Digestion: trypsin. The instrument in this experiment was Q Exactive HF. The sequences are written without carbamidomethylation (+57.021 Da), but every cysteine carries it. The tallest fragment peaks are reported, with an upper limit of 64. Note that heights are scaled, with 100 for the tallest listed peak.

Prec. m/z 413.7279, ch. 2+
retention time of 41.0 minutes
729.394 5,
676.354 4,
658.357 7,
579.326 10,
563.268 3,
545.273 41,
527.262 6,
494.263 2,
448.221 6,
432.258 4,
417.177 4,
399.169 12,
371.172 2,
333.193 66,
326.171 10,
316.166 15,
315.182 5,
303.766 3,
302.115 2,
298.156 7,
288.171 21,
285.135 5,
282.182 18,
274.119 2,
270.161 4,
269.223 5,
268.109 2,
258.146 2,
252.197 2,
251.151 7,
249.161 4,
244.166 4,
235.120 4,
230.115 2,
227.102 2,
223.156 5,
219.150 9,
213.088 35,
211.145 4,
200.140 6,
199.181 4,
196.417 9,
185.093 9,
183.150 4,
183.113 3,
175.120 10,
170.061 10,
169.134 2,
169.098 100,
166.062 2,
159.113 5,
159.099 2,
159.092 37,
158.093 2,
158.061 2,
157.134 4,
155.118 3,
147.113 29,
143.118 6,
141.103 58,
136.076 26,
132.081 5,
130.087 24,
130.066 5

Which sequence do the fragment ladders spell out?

Since the precursor at m/z 413.7279 has charge 2+, its neutral mass is 825.441 Da.

y ions in order from the C-terminus, measured from water plus a proton (19.018):
y1 147.113: +128.095 = K
y2 333.193: +186.080 = W
y3 448.221: +115.028 = D
y4 545.273: +97.052 = P
y5 658.357: +113.084 = L/I
y6 729.394: +71.037 = A
MH+ minus the last y ion: 97.05 = P

The b series is read from the N-terminus and starts from a proton (1.007):
b2 169.098: +168.091 = a gap that fits A + P (order open)
b3 282.182: +113.084 = L/I
b5 494.263: +212.081 = a gap that fits D + P (order open)
Last b -> MH+ - H2O (whole peptide): 314.17 = a gap that fits K + W (order open)

Sequence matched: PALPDWK (theoretical mass 825.438 Da). The ladders do not distinguish L from I.

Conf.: 99%
Marked peaks: b2 (169.098) | y2 (333.193) | a2 (141.103) | y4 (545.273) | immonium W (159.092) | internal PD (213.088) | y1 (147.113) | y1-NH3 (130.087) | b3 (282.182) | y2-NH3 (316.166) | internal PDW (399.169) | internal LPD (326.171) | internal PD-CO (185.093) | y5 (658.357) | y4-H2O (527.262) | y3 (448.221) | y6 (729.394) | y2-H2O (315.182) | internal LP (211.145) | internal LP-CO (183.150) | internal DW (302.115) | internal DW-CO (274.119) | b5 (494.263)